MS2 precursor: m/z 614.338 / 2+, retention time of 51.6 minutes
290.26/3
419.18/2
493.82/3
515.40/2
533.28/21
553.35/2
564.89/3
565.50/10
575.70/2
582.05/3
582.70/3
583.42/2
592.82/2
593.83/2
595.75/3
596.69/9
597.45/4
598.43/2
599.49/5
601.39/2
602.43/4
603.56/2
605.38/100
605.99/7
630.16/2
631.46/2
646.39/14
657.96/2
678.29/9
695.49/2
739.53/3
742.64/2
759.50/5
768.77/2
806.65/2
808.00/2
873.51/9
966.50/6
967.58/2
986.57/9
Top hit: QIINLINEDR 99%
Modifications: none; Elemental formula: C52H90N16O18; Intensity explained: 66%; Backbone bonds with an ion: 7 of 9; Order not shown by the fragments: Q1-I2, D9-R10
Peak identities: {"605.38": "prec-18^2+", "533.28": "y4", "646.39": "y5", "565.50": "b5-17", "986.57": "y8", "873.51": "y7", "759.50": "y6", "290.26": "y2", "493.82": "y8^2+", "419.18": "y3", "695.49": "b6"}

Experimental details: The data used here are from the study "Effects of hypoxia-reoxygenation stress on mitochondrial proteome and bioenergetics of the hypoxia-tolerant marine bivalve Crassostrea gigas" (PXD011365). Material from Magallana gigas was analysed. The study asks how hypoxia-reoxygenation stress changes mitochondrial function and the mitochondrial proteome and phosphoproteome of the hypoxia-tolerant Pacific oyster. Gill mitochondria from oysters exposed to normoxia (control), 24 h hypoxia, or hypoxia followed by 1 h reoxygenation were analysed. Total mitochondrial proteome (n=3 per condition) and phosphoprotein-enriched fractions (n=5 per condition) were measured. Gill mitochondria isolated; total proteins separated by 1D PAGE and in-gel trypsin digested (LTQ Orbitrap Classic), or phosphoproteins enriched with Pro-Q Diamond, short 1D PAGE cleanup, in-gel digestion, StageTips; C18 nanoLC, data-dependent CID MS/MS on LTQ Orbitrap Velos. The sample: material: gill mitochondria. Proteolytic enzyme: trypsin. Dissociation method: CID. Low-resolution MS/MS; allow 0.5 m/z on fragment masses.